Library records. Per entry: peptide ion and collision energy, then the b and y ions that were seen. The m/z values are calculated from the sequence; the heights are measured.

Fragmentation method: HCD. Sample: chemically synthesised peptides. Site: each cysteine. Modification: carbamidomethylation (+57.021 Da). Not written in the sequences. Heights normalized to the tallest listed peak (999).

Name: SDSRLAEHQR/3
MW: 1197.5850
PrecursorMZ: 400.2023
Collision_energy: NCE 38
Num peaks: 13
175.12 999 y1
203.07 90 b2
220.62 280 y3(2+)
303.18 509 y2
440.24 470 y3
446.20 230 b4
455.25 70 y7(2+)
498.77 340 y8(2+)
556.28 220 y9(2+)
569.28 180 y4
640.32 190 y5
753.40 80 y6
759.36 70 b7

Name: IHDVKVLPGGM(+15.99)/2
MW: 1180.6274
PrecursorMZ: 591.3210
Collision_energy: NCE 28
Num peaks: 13
223.07 140 y2
251.15 559 b2
366.18 220 b3
377.15 999 y4
465.25 100 b4
490.23 150 y5
534.78 779 y10(2+)
692.41 310 b6
717.40 70 y7
805.49 500 b7
816.46 120 y8
931.49 659 y9
1016.59 90 b10

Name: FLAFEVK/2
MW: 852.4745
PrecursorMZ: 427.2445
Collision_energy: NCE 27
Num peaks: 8
147.11 40 y1
246.18 160 y2
261.16 180 b2
332.20 30 b3
375.22 40 y3
522.29 120 y4
593.33 999 y5
706.41 220 y6

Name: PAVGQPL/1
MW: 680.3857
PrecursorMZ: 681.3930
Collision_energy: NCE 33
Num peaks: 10
132.10 60 y1
169.10 589 b2
229.15 709 y2
268.17 559 b3
325.19 250 b4
414.23 10 y4
453.25 999 b5
513.30 30 y5
550.30 70 b6
584.34 20 y6

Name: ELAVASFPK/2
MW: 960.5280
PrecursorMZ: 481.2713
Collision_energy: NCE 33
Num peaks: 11
147.11 170 y1
243.13 170 b2
244.17 999 y2
314.17 60 b3
324.69 30 y6(2+)
391.23 180 y3
478.27 200 y4
549.30 799 y5
648.37 280 y6
719.41 440 y7
832.49 20 y8

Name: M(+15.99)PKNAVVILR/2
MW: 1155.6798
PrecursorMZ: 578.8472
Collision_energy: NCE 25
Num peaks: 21
175.12 90 y1
245.10 90 b2
288.20 30 y2
373.19 90 b3
392.76 20 y7(2+)
401.29 40 y3
435.25 10 b8(2+)
456.80 999 y8(2+)
487.23 30 b4
500.36 110 y4
505.33 130 y9(2+)
558.27 30 b5
599.42 130 y5
657.34 30 b6
670.46 170 y6
756.41 20 b7
784.50 589 y7
869.49 30 b8
912.60 200 y8
982.58 30 b9
1009.65 60 y9